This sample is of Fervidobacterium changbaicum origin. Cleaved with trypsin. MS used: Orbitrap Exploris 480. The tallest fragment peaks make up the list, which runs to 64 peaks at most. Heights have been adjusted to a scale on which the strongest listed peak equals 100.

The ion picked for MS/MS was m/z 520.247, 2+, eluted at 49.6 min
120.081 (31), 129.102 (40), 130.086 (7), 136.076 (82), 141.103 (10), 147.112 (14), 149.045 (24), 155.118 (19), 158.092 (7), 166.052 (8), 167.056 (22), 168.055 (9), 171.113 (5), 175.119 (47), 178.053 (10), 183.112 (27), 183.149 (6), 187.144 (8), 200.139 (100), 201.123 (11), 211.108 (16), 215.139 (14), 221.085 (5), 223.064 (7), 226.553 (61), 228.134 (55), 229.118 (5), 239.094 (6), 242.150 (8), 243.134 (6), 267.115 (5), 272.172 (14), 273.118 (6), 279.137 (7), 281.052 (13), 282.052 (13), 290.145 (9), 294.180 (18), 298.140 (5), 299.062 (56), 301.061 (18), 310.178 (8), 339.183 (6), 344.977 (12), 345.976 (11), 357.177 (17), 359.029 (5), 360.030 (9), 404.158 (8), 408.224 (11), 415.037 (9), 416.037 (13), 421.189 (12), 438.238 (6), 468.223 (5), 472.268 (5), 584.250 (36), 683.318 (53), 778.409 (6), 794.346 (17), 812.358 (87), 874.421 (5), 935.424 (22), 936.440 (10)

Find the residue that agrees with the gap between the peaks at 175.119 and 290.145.
A residue mass of 115.027, that of aspartate (D), matches the observed gap of 115.026.

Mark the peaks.
136.076  imm. Y
158.092  y1-NH3
175.119  y1
200.139  a2
201.123  EV-CO internal
211.108  b2-NH3
215.139  LE-CO internal
228.134  b2
229.118  EV internal
243.134  LE internal
273.118  y2-NH3
290.145  y2
357.177  b3
404.158  y3-NH3
421.189  y3
438.238  b4-H2O
584.250  y4
683.318  y5
794.346  y6-H2O
812.358  y6

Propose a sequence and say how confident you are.
NLEVYMDR
Confidence: almost certain, 99%
Other possibilities: -

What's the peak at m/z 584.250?
m/z 584.250 is y4: the last 4 residues (YMDR), charge 1+.

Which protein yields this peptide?
DUF4127 domain-containing protein (CBS1_02575, A0ABX5QRN5), residues 458 to 465.

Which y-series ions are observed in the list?
y1, y2, y3, y4, y5 and y6.

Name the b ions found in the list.
b2 and b3.